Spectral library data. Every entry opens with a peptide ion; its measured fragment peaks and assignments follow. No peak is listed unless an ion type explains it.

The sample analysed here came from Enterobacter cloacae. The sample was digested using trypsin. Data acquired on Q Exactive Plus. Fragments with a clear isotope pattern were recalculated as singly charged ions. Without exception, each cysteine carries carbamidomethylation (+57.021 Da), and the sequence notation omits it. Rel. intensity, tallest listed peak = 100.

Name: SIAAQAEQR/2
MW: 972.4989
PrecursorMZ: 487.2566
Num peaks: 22
84.045 7 imm E-H2O
86.097 42 imm L/I
101.072 10 imm Q
102.056 5 imm E
112.088 7 imm R-NH3
115.087 6 internal-AA-CO
143.082 10 internal-AA
158.093 7 y1-NH3
173.129 100 a2
175.119 39 y1
201.124 32 b2
256.167 7 internal-IAA
258.110 22 internal-EQ
272.162 12 b3
286.153 5 y2-NH3
303.179 9 y2
432.217 2 y3
503.257 11 y4
614.295 6 y5-NH3
631.315 18 y5
702.356 30 y6
773.392 79 y7
Conf.: very high, 99%

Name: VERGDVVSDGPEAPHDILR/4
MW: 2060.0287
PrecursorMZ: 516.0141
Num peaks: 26
155.082 5 internal-GP
175.119 19 y1
199.108 3 internal-PE-CO
201.124 14 a2
203.067 4 internal-SD
227.103 8 internal-PE
284.126 8 internal-GPE
288.203 8 y2
298.139 5 internal-PEA
355.164 4 internal-GPEA
401.288 7 y3
557.270 65 b5
610.309 4 y11^2+
628.343 18 a6
653.379 11 y5
653.825 8 y12^2+
656.338 89 b6
727.412 14 a7
750.428 100 y6
755.408 17 b7
821.465 30 y7
932.492 8 y8-H2O
950.510 10 y8
1047.563 28 y9
1104.583 28 y10
1288.627 8 y12-H2O
Conf.: very high, 99%

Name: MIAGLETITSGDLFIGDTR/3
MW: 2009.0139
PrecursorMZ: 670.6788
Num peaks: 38
143.118 3 internal-GL-CO
171.114 3 internal-GL
175.120 11 y1
187.145 8 internal-TI-CO
189.088 5 internal-TS
197.129 3 internal-TI-H2O
201.124 6 internal-DL-CO
215.140 4 internal-TI
217.138 35 a2
229.118 3 internal-DL
233.166 10 internal-LF-CO
242.151 6 internal-IAG
243.134 3 internal-LE
245.133 12 b2
259.141 4 y2-NH3
260.088 9 internal-SGD
261.159 5 internal-LF
276.168 100 y2
361.137 10 internal-TSGD
371.193 6 internal-AGLE
373.193 7 b4
391.196 5 y3
448.217 56 y4
486.276 7 b5
561.302 65 y5
587.327 4 a6
615.322 10 b6
708.370 68 y6
716.367 18 b7
811.441 9 b8-H2O
821.458 21 y7
829.448 9 b8
930.500 4 b9
936.482 11 y8
993.503 24 y9
1080.536 29 y10
1181.584 30 y11
1189.581 12 b12
Conf.: very high, 99%

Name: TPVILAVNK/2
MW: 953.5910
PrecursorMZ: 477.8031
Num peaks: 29
70.066 81 imm P
72.082 80 imm V
74.061 23 a1
84.082 30 imm K-NH3
86.097 100 imm L/I
87.056 6 imm N
129.103 46 y1-H2O
130.087 12 y1-NH3
147.113 17 y1
169.134 38 internal-PV-CO
171.113 39 a2
185.166 13 internal-VI-CO
197.129 35 internal-PV
199.108 30 b2
213.160 8 internal-VI
244.130 8 y2-NH3
261.156 37 y2
280.166 6 b3-H2O
298.177 29 b3
298.212 9 internal-ILA
310.211 9 internal-PVI
360.226 11 y3
397.284 12 internal-VILA
431.263 22 y4
494.334 7 internal-PVILA
544.347 47 y5
657.431 73 y6
756.500 39 y7
853.552 49 y8
Conf.: very high, 99%